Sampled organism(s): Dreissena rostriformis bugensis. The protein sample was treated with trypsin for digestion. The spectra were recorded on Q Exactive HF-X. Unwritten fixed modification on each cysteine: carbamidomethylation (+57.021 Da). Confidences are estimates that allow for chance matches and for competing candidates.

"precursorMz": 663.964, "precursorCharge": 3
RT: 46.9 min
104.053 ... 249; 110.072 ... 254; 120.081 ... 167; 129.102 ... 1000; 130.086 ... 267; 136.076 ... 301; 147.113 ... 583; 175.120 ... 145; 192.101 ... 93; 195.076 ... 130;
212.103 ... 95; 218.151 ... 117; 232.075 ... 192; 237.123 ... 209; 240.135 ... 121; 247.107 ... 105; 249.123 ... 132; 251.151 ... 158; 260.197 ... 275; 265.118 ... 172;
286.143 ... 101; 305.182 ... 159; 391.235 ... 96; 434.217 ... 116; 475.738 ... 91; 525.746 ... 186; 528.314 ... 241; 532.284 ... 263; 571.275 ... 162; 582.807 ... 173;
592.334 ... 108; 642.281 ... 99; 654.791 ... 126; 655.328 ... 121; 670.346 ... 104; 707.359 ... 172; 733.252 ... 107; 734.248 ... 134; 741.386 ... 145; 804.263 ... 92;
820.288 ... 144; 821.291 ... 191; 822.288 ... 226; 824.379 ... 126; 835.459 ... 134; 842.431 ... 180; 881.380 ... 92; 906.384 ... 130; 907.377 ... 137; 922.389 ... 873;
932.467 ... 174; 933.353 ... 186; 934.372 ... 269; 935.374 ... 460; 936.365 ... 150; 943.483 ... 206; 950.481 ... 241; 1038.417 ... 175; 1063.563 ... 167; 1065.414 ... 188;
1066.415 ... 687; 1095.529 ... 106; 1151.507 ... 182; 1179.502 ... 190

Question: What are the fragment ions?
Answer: y1 +R 175.12, y3 +CV 434.22, y4 +H 571.28, y4(2+) 286.14, y5 +V 670.35, y6 +A 741.39, y7 +T 842.43, y8 +T 943.48, b2 +NP 212.10, y14-NH3(2+) 881.38, b2-NH3 195.08, imm. H 110.07, imm. F 120.08, imm. Y 136.08

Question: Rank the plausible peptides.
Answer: {"NPNNCFYHTTAVHCVR": "99%"}
Probable co-eluting peptide: YTLDKDSSISAK, charge 2, m/z 664.34; its peaks: y1 147.11, y2 218.15, b2 265.12, y3 305.18, y6 592.33, y7 707.36, y8 835.46, y9 950.48, y10 1063.56